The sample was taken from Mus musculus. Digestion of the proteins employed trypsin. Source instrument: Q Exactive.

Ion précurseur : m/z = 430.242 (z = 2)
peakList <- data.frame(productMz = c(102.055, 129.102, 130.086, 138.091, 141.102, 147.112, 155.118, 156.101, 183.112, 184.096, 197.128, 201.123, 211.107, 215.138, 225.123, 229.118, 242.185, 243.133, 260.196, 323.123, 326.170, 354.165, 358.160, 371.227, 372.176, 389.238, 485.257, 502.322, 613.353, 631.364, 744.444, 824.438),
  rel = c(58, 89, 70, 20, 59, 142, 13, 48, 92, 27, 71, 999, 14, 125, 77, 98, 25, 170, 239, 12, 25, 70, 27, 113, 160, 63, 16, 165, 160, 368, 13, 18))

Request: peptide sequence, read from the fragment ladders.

The precursor, m/z 430.242 with charge state 2+, has neutral mass 858.469 Da.

With water plus a proton (19.018) as the starting point, the y ladder from the C-terminus reads:
y1 147.112: +128.094 = K
y2 260.196: +113.084 = L/I
y3 389.238: +129.042 = E
y4 502.322: +113.084 = L/I
y5 631.364: +129.042 = E
y6 744.444: +113.080 = L/I
Last y ion to whole peptide (MH+): 115.03 = D

b series from the N-terminal end, starting value H+ (1.007):
b2 229.118: +228.111 = a mass that would fit D + L/I, or E + V, or M + P
b3 358.160: +129.042 = E

The match is the peptide DLELEIK. Its calculated mass is 858.470 Da. The masses do not tell L from I, so that choice is not read from the ladders.

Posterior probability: 99%
Labelled peaks: imm. E = 102.055, y1-H2O = 129.102, y1-NH3 = 130.086, y1 = 147.112, a2 = 201.123, b2-H2O = 211.107, internal LE-CO = 215.138, internal LE-H2O = 225.123, b2 = 229.118, y2-H2O = 242.185, internal LE = 243.133, y2 = 260.196, internal ELE-H2O = 354.165, b3 = 358.160, y3-H2O = 371.227, internal ELE = 372.176, y3 = 389.238, internal LELE = 485.257, y4 = 502.322, y5-H2O = 613.353, y5 = 631.364, y6 = 744.444